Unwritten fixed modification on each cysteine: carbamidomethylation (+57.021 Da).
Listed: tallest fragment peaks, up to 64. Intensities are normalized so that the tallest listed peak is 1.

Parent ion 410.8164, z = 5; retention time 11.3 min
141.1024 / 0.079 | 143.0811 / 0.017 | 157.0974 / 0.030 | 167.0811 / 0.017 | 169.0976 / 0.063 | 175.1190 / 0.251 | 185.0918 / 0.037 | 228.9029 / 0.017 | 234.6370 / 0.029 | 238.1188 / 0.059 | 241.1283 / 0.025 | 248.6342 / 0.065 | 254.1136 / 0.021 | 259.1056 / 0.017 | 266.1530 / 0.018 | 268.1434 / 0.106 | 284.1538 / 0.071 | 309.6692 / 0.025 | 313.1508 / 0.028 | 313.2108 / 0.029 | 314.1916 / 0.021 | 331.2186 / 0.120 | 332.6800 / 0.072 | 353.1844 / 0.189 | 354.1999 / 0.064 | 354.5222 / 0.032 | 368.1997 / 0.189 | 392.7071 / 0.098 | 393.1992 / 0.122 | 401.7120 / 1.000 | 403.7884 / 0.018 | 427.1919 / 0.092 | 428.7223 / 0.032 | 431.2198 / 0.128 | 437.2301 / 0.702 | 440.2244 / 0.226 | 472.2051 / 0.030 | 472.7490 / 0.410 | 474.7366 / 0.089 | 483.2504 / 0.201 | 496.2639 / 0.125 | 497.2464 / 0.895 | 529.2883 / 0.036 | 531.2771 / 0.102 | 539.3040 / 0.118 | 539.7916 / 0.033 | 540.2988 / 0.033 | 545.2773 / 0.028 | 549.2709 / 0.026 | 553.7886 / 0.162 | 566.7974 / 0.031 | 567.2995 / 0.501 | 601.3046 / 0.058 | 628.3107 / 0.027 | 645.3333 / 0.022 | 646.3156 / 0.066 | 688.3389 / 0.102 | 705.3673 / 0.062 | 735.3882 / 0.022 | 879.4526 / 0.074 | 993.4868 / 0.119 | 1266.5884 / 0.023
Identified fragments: y1 +R 175.1190, y2 +R 331.2186, y4++ +AE 266.1530, y5++ +S 309.6692, y6 +S 705.3673, y6++ 353.1844, y7++ +P 401.7120, y7+++ 268.1434, y8++ +A 437.2301, y9++ +A 472.7490, y10++ +L 529.2883, b4 496.2639, b4++ 248.6342, b5 +A 567.2995, b5++ 284.1538, b6++ +P 332.6800, b7 +A 735.3882, b7++ 368.1997, b9++ +SG 440.2244, b10 +N 993.4868, b10++ 497.2464, b11++ +L 553.7886, y2-H2O 313.2108, y2-NH3 314.1916, y5-NH3 601.3046, y6-NH3 688.3389, y7-H2O++ 392.7071, y7-NH3++ 393.1992, b2-NH3 241.1283, b9-H2O++ 431.2198, b11-NH3++ 545.2773, a5 539.3040, internal AP-CO 141.1024, internal AA 143.0811, internal PS-CO 157.0974, internal PS-H2O 167.0811, internal AP 169.0976, internal PS 185.0918, internal SGN 259.1056, internal PASG 313.1508, internal PASGN 427.1919, internal PSSAE 472.2051
Potential peptides:
1. TRTHAPASGNLAAPSSAERR, probability 99%
Modifications: none
Molecular formula: C83H140N32O29
Calculated mass: 2049.0464 Da
Bonds covered: 14 of 19
Protein's organism: Caulobacter vibrioides
Precursor neutral mass: 2049.046 Da

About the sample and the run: Sample from Caulobacter vibrioides. Recorded for this sample: strain: NA1000 derivative; material: cells; extract: anti-FLAG co-immunoprecipitation after formaldehyde crosslinking. The peptides result from digestion with trypsin. Spectra from Q Exactive Plus, fragmentation method HCD.